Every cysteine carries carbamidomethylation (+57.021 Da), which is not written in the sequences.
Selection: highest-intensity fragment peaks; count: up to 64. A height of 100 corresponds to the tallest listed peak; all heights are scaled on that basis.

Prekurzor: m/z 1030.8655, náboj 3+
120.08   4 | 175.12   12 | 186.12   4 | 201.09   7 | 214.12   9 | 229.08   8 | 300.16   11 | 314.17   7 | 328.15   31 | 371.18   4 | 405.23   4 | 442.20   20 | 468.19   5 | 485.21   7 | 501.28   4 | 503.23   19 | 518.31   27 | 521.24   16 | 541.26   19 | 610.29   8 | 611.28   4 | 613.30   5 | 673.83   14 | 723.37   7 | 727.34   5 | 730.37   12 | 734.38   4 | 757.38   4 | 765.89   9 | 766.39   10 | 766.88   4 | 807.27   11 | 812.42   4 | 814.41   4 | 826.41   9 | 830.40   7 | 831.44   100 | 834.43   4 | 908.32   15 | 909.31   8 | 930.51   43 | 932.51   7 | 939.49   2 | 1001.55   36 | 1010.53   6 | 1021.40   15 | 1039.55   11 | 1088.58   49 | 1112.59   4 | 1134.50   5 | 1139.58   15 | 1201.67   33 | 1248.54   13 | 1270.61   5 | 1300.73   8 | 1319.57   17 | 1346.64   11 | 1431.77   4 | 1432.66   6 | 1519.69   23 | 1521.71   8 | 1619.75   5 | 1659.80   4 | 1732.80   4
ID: GTSFGAPCLLENVLAEMVISAVPSIEMVR
Match probability: 0.90
Chemical formula: C135H224N34O42S3
Error: +4.8 ppm
Intensity explained: 49%
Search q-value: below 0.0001
Precursor neutral mass: 3089.575 Da
Fragment ions: y7 831.44, y10 1088.58, y8 930.51, y9 1001.55, y11 1201.67, b6-H2O 503.23, b6 521.24, y1 175.12, b13 1346.64, int. NV 214.12, y12 1300.73, int. AE 201.09, int. LAE 314.17, int. PCLLEN 727.34, int. PCLLE 613.30, y7-NH3 814.41, b16 1659.80, int. NV-CO 186.12, y9 2+ 501.28, y3 405.23, F immonium 120.08, y6 734.38, y13 1431.77, int. PCL 371.18

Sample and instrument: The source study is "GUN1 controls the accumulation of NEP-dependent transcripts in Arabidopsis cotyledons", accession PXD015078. In terms of species, the sample is from Arabidopsis thaliana. The sample: strain: Col-0; genotype: wild type; material: seedlings (cotyledons); treatment: none (no lincomycin); time: 6 days after sowing; extract: soluble protein fraction. The protein sample was treated with trypsin for digestion. The mass spectrometer was Q Exactive.